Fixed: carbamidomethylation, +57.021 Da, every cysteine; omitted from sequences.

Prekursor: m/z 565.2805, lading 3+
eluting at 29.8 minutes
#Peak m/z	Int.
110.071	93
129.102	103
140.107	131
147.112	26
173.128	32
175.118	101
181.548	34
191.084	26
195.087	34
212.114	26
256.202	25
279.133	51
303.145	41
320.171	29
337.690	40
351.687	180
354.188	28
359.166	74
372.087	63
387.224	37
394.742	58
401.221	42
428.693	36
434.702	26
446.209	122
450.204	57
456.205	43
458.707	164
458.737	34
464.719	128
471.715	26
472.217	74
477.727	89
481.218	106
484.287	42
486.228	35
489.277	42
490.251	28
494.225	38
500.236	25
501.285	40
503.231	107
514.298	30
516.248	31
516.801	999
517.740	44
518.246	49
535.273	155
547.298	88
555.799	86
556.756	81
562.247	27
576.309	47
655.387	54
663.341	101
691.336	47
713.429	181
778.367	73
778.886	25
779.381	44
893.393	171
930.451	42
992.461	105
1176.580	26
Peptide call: HGVSHK(+56.03)VDDSSGSIGR
Match probability: 90%
Modifications: propionylation on K6; Monoisotopic mass: 1692.8180 Da; Mass error: +1.0 ppm; Matched intensity: 25%; Bond coverage: 10 of 15; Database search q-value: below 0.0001; From protein: Glycine--tRNA ligase (GARS1, P41250); Position in protein: 641-656; Protein's organism: Homo sapiens
Peak labels:
  351.687 b6++
  893.393 y9
  992.461 y10
  175.118 y1
  663.341 y7
  110.071 imm. H
  778.367 y8
  518.246 b5
  576.309 y6
  779.381 y15++ isotope
  489.277 y5
  401.221 b7++
  195.087 b2
  458.737 b8++
  516.248 b9++
  490.251 a5
  1176.580 y11
  778.886 y15++
  500.236 b5-H2O

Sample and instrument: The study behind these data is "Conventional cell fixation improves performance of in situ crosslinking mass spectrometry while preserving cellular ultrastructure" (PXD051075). The study covers Escherichia coli and Homo sapiens. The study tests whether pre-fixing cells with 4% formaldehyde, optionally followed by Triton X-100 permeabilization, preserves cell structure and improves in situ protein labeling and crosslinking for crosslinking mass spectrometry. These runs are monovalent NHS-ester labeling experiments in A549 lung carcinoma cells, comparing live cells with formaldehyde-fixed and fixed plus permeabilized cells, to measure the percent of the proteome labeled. The sample: strain: A549; material: cells; treatment: no fixation; dose: 1 mM labeling reagent; time: 30 min labeling; medium: Ham's F-12K with 10% FBS. The digestion used trypsin. Instrument: Orbitrap Eclipse; fragmentation: HCD.